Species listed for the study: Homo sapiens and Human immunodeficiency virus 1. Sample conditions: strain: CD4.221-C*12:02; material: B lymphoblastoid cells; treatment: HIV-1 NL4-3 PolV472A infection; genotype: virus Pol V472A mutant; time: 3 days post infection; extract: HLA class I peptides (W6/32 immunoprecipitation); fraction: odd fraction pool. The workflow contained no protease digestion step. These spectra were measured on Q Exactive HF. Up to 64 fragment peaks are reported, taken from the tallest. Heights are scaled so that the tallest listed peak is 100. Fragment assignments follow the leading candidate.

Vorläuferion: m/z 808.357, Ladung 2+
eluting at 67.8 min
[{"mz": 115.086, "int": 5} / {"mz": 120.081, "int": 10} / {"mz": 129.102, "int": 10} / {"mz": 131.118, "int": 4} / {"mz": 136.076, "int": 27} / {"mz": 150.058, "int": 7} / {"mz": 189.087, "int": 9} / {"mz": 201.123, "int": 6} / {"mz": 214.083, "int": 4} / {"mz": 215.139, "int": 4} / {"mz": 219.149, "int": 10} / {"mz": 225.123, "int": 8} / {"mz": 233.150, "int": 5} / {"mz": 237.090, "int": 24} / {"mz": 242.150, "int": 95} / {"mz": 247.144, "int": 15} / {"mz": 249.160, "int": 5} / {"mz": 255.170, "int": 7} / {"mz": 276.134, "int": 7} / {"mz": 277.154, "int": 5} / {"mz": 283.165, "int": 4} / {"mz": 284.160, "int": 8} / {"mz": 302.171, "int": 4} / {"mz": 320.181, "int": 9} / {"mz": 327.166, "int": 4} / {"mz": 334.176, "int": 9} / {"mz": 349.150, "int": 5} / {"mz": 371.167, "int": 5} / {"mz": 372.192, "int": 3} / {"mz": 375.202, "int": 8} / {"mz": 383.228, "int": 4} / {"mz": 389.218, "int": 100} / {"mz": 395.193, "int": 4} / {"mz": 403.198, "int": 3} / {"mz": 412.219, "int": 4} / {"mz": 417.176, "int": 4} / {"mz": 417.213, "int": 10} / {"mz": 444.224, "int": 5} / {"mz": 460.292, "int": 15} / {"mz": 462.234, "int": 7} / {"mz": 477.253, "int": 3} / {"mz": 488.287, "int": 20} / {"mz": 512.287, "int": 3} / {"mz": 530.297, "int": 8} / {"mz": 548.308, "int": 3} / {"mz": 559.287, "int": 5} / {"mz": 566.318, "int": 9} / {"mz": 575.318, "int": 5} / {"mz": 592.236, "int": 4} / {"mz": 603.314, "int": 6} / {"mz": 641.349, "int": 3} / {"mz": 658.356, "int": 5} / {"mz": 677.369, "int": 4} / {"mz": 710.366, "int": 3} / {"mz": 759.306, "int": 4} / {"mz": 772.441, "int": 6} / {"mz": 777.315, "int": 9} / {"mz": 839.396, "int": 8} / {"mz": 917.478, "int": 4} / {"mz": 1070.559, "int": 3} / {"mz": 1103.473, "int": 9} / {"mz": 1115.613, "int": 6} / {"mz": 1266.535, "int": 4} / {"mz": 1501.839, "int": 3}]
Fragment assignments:
136.076: imm(Y)
150.058: y(1)
237.090: y(2)
349.150: b(3)
592.236: b(6)
759.306: b(8)-H2O
777.315: b(8)
839.396: y(8)
1103.473: b(12)
1266.535: b(13)
Candidate: NAYDGAGQPSAAYLSM [0.90]
Formula: C69H102N18O25S
Theoretical neutral mass: 1614.6984 Da
Backbone bonds with an ion: 7 of 15
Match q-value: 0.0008
Protein: RNA-binding protein 14 (RBM14, Q96PK6)
Position in protein: 546-561
Organism: Homo sapiens